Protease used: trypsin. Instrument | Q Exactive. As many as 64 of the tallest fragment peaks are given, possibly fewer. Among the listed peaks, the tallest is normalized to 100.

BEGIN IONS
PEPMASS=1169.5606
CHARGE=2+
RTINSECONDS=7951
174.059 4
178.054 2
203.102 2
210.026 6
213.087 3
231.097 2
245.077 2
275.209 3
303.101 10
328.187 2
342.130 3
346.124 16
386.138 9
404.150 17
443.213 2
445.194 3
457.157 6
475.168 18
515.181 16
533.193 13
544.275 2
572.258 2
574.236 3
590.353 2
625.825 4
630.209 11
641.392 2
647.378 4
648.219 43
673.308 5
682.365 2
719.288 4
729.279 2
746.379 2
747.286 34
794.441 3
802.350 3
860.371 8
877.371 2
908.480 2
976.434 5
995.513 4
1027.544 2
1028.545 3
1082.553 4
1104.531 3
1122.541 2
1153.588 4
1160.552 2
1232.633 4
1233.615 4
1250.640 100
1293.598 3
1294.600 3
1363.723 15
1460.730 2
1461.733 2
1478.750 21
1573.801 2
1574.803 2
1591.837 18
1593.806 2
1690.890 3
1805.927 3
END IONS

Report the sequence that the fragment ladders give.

Precursor neutral mass is 2337.107 Da (m/z 1169.5606, charge state 2+).

y-ion ladder, read starting at the C-terminus, from H2O plus a proton (19.018):
y2 275.209: +256.191 = a gap consistent with K + K
y(n) 590.353: +315.144 = a stretch of undetermined residues
y(n) 647.378: +57.025 = G
y(n) 794.441: +147.063 = F
y(n) 908.480: +114.039 = N
y(n) 995.513: +87.033 = S
y(n) 1082.553: +87.040 = S
y(n) 1153.588: +71.035 = A
y(n) 1250.640: +97.052 = P
y(n) 1363.723: +113.083 = L/I
y(n) 1478.750: +115.027 = D
y(n) 1591.837: +113.087 = L/I
y(n) 1690.890: +99.053 = V
y(n) 1805.927: +115.037 = D
From the end of the y ladder to the whole peptide (MH+): 532.19 = a stretch of undetermined residues

With a proton (1.007) as the starting point, the b ladder from the N-terminus reads:
b1 174.059: +173.052 = M with the terminal +42.01
b2 303.101: +129.042 = E
b3 404.150: +101.049 = T
b4 533.193: +129.043 = E
b5 648.219: +115.026 = D
b6 747.286: +99.067 = V
b7 860.371: +113.085 = L/I

What the steps support is (+42.01)-METEDVLDLPASSNFG[315.144][256.191]; they leave the rest open. L = Leu or Ile.

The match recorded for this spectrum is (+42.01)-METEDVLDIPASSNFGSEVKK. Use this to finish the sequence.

Gap 315.144 -> SEV (315.143)
Gap 256.191 -> KK (256.190)
Total: 2337.105 Da calculated, 2337.107 Da from the precursor.

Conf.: 0.99
Peaks accounted for:
1250.640: y12+
648.219: b5+
747.286: b6+
1478.750: y14+
475.168: ETED internal
1591.837: y15+
404.150: b3+
515.181: b4-H2O+
346.124: TED internal
1363.723: y13+
533.193: b4+
630.209: b5-H2O+
303.101: b2+
386.138: b3-H2O+
860.371: b7+
1232.633: y12-H2O+
1082.553: y10+
647.378: y6+
174.059: b1+
1153.588: y11+
625.825: y12++
1233.615: y12-NH3+
719.288: a6+
995.513: y9+
1805.927: y17+
1690.890: y16+
213.087: ET-H2O internal
794.441: y7+
275.209: y2+
445.194: TEDV internal
682.365: y13++
729.279: b6-H2O+
1461.733: y14-NH3+
328.187: DVL internal
908.480: y8+
245.077: ED internal
443.213: DVLD internal
231.097: ET internal
1160.552: precursor-H2O++
203.102: ET-CO internal
590.353: y5+
1574.803: y15-NH3+
1460.730: y14-H2O+